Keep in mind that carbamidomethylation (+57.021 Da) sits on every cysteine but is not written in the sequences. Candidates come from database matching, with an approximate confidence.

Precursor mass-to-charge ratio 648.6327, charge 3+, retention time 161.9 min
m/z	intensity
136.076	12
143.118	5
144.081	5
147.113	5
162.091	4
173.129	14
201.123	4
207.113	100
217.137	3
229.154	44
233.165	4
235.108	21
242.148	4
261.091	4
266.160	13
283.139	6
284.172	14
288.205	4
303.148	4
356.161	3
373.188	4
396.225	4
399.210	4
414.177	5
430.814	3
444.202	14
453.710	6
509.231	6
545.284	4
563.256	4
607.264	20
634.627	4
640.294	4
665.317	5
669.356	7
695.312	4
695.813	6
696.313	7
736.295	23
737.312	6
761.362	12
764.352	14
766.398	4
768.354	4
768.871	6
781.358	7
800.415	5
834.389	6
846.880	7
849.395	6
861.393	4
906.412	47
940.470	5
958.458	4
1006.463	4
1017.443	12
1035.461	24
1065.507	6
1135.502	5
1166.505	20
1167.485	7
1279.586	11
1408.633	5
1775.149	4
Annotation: 147.113 = y1 | 284.172 = y2 | 444.202 = y3 | 607.264 = y4 | 849.395 = y6 | 906.412 = y7 | 453.710 = y7^2 | 1035.461 = y8 | 1166.505 = y9 | 1279.586 = y10 | 640.294 = y10^2 | 665.317 = b5 | 266.160 = y2-H2O | 1017.443 = y8-H2O | 509.231 = y8-H2O^2 | 695.312 = y11-H2O^2 | 695.813 = y11-NH3^2 | 761.362 = b6-NH3 | 373.188 = int QLM | 136.076 = Imm-Y | 696.313 = y11-NH3^2+i
Peptide matches:
#1 [Carbamyl]-SFMKQLMEGLEYCHK (confidence 0.99)
Modified residues: carbamylation on the N-terminus
Theoretical neutral mass: 1942.8740 Da
Precursor mass error: +1.2 ppm
Protein's organism: Homo sapiens

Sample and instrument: The sample comes from Homo sapiens. Recorded for this sample: strain: LoVo. Proteins were cut into peptides with trypsin. The technique used to fragment the peptides was HCD.